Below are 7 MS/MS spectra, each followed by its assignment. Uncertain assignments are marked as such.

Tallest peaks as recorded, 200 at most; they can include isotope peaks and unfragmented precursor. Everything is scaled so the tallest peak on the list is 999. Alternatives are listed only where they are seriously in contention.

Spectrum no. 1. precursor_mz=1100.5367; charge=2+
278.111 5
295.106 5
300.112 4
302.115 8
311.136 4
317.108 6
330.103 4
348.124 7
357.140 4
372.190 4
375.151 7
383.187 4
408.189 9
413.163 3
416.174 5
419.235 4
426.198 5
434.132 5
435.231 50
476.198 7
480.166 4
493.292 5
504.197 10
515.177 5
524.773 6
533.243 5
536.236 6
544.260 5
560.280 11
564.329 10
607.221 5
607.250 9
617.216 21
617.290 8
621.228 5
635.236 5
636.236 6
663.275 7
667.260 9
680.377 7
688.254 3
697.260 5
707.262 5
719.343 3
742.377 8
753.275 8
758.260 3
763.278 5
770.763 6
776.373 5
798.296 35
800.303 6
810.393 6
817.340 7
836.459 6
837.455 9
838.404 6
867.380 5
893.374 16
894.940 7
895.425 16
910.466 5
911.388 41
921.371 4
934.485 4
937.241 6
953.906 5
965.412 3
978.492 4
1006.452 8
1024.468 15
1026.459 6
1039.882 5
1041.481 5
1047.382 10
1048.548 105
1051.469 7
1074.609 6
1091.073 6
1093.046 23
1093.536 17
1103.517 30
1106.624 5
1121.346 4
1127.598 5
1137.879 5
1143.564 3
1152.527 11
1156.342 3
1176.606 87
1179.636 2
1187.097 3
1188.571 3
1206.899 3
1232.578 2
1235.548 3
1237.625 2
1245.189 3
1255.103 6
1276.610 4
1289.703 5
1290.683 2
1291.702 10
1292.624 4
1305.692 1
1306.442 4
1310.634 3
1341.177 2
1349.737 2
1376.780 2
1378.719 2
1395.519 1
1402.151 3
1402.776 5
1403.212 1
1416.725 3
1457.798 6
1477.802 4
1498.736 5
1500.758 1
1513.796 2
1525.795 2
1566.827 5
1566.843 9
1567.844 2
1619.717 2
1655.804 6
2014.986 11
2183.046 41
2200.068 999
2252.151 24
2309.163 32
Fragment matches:
435.231 y3 +PYR
836.459 y7
1048.548 y9 +PD
524.773 y9^2+
1176.606 y10 +Q
1289.703 y11 +I
1402.776 y12 +L
375.151 b4
504.197 b5 +E
635.236 b6 +M
798.296 b7 +Y
911.388 b8 +L
1024.468 b9 +I
1152.527 b10 +Q
357.140 b4-H2O
617.216 b6-H2O
893.374 b8-H2O
1006.452 b9-H2O
1619.717 b15-H2O
476.198 a5
2200.068 parent
348.124 SEM internal
Interpretation: GETSEMYLIQPDSSVKPYR
Confidence: 0.90
Molecular formula: C96H150N24O33S
Mass error: +3.2 ppm
Cleavages seen: 9 of 18
Species: Homo sapiens
Residues whose order the peaks leave open: G1-S4, P11-D12, S13-K16, P17-R19

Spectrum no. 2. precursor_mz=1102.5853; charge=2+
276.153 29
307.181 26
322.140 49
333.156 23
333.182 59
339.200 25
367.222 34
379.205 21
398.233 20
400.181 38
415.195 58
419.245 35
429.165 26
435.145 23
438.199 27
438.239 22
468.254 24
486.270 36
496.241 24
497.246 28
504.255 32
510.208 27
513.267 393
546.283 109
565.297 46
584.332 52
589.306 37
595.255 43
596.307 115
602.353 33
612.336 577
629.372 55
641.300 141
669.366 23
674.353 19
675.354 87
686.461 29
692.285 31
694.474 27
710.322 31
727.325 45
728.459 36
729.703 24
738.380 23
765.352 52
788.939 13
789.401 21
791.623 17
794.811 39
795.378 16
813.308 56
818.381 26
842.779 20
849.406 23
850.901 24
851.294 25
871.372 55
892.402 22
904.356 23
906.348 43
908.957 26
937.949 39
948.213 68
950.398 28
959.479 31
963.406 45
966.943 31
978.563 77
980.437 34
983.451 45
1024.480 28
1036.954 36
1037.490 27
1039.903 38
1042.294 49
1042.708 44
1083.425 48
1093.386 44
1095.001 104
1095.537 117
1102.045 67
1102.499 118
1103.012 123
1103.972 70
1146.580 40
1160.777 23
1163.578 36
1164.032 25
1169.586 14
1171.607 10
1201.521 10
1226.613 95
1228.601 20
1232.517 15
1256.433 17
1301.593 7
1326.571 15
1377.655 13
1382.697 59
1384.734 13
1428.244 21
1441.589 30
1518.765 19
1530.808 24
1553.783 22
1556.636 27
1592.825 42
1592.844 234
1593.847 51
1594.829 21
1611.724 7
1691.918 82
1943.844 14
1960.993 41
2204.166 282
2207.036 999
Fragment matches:
546.283 y4
674.353 y5 +Q
1169.586 y10
1226.613 y11 +G
1382.697 y13 +GV
1592.844 y15 +PI
1691.918 y16 +V
513.267 b5
612.336 b6 +V
978.563 b10
1530.808 b16
496.241 b5-NH3
2204.166 parent
1593.847 y15 isotope
Interpretation: GDIQVVPIGVGPNANVQELER
Confidence: 0.25
Lower-ranked matches: something else (confidence 0.75)

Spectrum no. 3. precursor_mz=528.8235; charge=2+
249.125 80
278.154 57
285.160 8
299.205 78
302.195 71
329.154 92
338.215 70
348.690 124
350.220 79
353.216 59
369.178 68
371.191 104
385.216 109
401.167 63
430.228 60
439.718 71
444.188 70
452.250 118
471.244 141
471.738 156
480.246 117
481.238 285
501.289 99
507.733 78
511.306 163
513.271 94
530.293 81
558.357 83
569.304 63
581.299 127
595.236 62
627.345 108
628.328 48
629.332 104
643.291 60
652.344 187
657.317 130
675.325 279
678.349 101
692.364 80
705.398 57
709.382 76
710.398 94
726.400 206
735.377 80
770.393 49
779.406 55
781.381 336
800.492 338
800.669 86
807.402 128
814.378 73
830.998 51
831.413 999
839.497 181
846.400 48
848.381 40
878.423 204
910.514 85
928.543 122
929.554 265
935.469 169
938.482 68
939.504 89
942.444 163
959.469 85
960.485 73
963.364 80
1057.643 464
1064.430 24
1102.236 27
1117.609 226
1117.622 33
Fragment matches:
558.357 y5
800.492 y7 +LE
928.543 y8 +Q
627.345 b5
726.400 b6 +V
839.497 b7 +I
353.216 b3-NH3
709.382 b6-NH3
Interpretation: KQLEQVIAK
Confidence: 0.90
Molecular formula: C47H85N13O14
Mass error: -1.4 ppm
Cleavages seen: 6 of 8
Species: Homo sapiens
Residues whose order the peaks leave open: L3-E4, A8-K9

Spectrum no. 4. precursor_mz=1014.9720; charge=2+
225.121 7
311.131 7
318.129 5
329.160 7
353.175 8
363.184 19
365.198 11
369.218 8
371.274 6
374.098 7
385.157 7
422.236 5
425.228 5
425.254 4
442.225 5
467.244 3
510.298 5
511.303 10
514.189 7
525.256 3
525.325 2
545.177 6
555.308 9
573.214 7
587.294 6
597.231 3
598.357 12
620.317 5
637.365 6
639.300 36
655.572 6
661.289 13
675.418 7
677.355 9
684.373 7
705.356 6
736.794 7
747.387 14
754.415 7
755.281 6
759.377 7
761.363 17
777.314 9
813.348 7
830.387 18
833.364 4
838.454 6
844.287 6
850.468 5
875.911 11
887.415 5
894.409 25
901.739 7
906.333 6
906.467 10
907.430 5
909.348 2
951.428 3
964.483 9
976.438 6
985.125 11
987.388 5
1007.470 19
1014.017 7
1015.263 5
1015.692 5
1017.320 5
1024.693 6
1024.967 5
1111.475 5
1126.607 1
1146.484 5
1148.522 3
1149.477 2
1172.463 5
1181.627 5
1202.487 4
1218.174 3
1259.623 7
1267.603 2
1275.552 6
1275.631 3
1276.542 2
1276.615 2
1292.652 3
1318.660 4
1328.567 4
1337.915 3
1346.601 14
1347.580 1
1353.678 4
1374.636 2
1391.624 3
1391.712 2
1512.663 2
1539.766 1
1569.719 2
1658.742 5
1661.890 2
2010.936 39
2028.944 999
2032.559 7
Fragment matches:
363.184 y3 +SEK
639.300 y5 +FE
1146.484 y9
1275.552 y10 +E
1658.742 y14
442.225 b4
754.415 b7 +QIA
1275.631 b11
1328.567 y11-H2O
1569.719 y13-H2O
225.121 b2-H2O
2028.944 parent
Interpretation: ELQAQIAELQEDFESEK, carrying a sodium ion in place of a proton (+21.982 Da) at an undetermined site
Confidence: 0.40
Lower-ranked matches: something else (confidence 0.60)

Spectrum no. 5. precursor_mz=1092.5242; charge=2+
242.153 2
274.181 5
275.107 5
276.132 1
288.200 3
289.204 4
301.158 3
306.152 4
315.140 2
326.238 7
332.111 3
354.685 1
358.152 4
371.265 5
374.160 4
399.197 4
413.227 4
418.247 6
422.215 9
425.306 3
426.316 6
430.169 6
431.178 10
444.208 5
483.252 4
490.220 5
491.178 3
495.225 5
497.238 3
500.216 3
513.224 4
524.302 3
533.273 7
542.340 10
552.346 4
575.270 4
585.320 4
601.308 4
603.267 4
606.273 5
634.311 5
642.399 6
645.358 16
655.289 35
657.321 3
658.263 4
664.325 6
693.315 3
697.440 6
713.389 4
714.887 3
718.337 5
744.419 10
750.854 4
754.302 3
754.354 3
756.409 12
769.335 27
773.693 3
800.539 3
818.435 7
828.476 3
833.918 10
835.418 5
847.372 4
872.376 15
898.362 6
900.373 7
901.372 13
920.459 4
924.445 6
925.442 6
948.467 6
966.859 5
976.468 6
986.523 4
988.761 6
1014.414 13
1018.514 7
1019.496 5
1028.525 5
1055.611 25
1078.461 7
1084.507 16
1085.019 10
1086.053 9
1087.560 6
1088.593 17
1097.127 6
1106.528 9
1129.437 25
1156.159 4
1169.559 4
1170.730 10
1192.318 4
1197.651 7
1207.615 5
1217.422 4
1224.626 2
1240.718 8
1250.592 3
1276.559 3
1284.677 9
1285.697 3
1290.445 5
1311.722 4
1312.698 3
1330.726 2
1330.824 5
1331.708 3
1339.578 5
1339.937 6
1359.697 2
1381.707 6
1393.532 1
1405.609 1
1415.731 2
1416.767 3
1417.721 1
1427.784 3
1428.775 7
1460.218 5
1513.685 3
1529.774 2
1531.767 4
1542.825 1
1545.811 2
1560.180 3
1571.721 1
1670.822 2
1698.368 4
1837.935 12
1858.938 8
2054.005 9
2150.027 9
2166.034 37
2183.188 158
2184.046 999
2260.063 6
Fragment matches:
288.200 y2 +IR
645.358 y5 +IDE
1055.611 y9
1284.677 y12 +GGD
1415.731 y13 +M
1529.774 y14 +N
833.918 y15^2+ +H
655.289 b6
769.335 b7 +N
900.373 b8 +M
1014.414 b10 +GG
1129.437 b11 +D
1339.578 b13 +PI
500.216 b5-H2O
872.376 a8
2184.046 parent
Interpretation: MTDGLHNMGGDPITVIDEIR
Confidence: 0.90
Molecular formula: C91H150N26O32S2
Mass error: -0.6 ppm
Cleavages seen: 9 of 19
Species: Homo sapiens
Residues whose order the peaks leave open: M1-L5, P12-I13, T14-V15, I16-E18, I19-R20

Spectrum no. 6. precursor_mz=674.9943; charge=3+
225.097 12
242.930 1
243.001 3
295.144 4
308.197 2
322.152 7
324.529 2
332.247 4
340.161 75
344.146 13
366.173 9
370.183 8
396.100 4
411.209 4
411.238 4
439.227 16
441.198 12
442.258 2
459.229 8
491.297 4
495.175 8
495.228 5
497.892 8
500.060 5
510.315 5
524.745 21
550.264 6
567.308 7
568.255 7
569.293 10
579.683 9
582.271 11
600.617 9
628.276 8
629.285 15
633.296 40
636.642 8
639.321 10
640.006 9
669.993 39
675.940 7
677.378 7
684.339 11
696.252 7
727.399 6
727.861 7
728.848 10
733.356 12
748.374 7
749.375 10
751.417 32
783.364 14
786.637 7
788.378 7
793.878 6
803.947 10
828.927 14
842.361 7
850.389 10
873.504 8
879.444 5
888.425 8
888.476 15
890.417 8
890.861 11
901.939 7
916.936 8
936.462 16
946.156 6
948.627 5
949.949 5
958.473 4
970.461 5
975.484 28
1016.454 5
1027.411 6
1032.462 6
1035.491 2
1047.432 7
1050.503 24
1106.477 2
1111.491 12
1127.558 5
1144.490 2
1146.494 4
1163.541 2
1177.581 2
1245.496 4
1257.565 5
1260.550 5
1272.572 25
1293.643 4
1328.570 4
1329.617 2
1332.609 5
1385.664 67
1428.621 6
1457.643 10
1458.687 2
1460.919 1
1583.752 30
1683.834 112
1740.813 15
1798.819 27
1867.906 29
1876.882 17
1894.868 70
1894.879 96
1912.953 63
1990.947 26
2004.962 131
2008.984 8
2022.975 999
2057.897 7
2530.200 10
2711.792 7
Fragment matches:
340.161 y3 +PSH
439.227 y4 +V
751.417 y7 +LAQ
888.476 y8 +H
524.745 y9^2+ +C[+57.0215]
1163.541 y10 +D
582.271 y10^2+
727.861 y12^2+ +YK
1583.752 y13 +E
1894.879 y16 +PVD
569.293 b5
975.484 b8 +YKD
568.255 b9^2+ +C[+57.0215]
1272.572 b10 +H
1385.664 b11 +L
728.848 b12^2+ +A
1683.834 b14 +QV
1867.906 b16 +PS
225.097 y2-H2O
322.152 y3-H2O
550.264 y5-NH3
1146.494 y10-NH3
783.364 y13-H2O^2+
890.417 y15-H2O^2+
1876.882 y16-H2O
308.197 b3-NH3
958.473 b8-NH3
628.276 b10-NH3^2+
684.339 b11-H2O^2+
2022.975 parent
344.146 VDE internal
441.198 PVDE internal
Interpretation: KPVDEYKDC[+57.0215]HLAQVPSH
Confidence: 0.99
Molecular formula: C88H135N25O28S
Mass error: -0.9 ppm
Cleavages seen: 12 of 16
Species: Homo sapiens
Residues whose order the peaks leave open: P2-D4, Y6-K7, P15-S16

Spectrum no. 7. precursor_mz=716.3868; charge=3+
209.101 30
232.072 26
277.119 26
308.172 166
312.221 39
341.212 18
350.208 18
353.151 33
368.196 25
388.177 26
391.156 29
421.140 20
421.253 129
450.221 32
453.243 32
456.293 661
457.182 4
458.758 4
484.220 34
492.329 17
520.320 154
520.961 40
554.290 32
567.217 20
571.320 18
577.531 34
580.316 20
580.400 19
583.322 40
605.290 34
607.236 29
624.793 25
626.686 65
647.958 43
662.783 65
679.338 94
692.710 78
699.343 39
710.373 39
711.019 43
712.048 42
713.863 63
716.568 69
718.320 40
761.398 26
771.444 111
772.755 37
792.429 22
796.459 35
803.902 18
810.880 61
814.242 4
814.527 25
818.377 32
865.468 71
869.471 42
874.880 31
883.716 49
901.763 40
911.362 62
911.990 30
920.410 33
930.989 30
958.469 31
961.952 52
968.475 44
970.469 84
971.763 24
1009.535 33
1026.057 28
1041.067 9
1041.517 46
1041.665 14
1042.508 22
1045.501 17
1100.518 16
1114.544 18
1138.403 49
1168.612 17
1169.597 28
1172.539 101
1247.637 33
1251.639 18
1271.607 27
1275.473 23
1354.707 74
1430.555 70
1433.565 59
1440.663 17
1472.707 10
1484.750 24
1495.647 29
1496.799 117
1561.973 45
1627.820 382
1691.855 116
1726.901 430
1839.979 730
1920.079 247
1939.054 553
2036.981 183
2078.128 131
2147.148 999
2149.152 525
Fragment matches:
456.293 y4
571.320 y5 +D
771.444 y7 +SI
1354.707 y12
1496.799 y14 +AA
1627.820 y15 +M
1726.901 y16 +V
1839.979 y17 +I
1939.054 y18 +V
692.710 y19^3+ +H
209.101 b2 +AH
308.172 b3 +V
421.253 b4 +I
520.320 b5 +V
1009.535 b10
583.322 b11^2+ +R
1691.855 b16
554.290 y5-NH3
911.990 y17-NH3^2+
492.329 a5
710.373 parent-H2O^3+
2147.148 parent
Interpretation: AHVIVMAATN[+0.9840]RPNSIDPALR
Confidence: 0.80
Lower-ranked matches: AHVIVMAATNRPN[+0.9840]SIDPALR (confidence 0.15)
The peaks do not settle the modification site.
Species: Homo sapiens

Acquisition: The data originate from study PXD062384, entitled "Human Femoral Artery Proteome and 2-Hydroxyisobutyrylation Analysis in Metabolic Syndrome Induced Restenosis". In terms of species, the sample is from Homo sapiens. The study examines how metabolic syndrome relates to restenosis after stenting in peripheral arterial disease, profiling the proteome and lysine 2-hydroxyisobutyrylation (Khib) in human femoral artery tissue. Whole-proteome and Khib-modified peptide analyses were performed on restenotic vessels from patients with and without metabolic syndrome. enzyme=trypsin. Instrument used: timsTOF Pro. Charge deconvolution was applied to those fragments whose charge was readable.